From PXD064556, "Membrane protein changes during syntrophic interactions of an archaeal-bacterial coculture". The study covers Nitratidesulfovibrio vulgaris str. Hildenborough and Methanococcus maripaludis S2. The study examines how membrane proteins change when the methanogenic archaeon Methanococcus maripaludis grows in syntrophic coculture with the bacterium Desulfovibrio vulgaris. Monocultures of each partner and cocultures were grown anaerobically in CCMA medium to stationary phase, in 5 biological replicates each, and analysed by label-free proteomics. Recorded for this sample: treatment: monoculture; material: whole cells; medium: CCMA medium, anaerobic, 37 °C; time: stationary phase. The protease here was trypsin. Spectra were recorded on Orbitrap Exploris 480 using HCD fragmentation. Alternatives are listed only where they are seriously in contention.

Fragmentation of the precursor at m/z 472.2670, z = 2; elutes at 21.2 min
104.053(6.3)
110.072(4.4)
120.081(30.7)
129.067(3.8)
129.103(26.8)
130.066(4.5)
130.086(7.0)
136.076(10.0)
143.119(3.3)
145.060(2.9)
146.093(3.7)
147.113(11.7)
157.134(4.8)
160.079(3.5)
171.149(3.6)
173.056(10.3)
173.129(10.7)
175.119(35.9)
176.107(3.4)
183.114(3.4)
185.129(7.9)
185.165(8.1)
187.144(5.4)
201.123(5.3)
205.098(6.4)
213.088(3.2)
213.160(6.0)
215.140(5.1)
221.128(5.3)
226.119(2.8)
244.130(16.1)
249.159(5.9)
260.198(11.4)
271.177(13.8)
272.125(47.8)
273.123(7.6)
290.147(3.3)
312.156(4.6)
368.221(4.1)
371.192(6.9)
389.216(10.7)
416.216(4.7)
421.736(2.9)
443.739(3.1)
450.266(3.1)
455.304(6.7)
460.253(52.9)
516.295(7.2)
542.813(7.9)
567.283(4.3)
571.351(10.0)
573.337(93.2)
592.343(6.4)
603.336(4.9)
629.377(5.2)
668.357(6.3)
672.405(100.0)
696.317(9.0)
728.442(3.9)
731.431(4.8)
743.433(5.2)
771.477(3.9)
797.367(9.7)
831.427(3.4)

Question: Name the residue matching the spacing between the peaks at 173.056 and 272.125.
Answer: A gap of 99.069 fits valine (V), residue mass 99.068.

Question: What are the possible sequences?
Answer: DGVVLAVDR
ID confidence: high
Close rivals: none found

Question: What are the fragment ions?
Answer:
ion	m/z
y1+	175.12
y2+	290.15
y3+	389.22
y4+	460.25
y5+	573.34
y6+	672.41
y7+	771.48
b2+	173.06
b3+	272.13
b4+	371.19
y2-NH3+	273.12
a2+	145.06
a3+	244.13
internal-LA-CO	157.13
internal-LA	185.13
internal-VL-CO	185.17
internal-VL	213.16

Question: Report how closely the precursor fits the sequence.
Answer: The expected m/z is 472.2640, making the error +6.4 ppm.

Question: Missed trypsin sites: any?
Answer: None.

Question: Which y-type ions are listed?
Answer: y1, y2, y3, y4, y5, y6 and y7.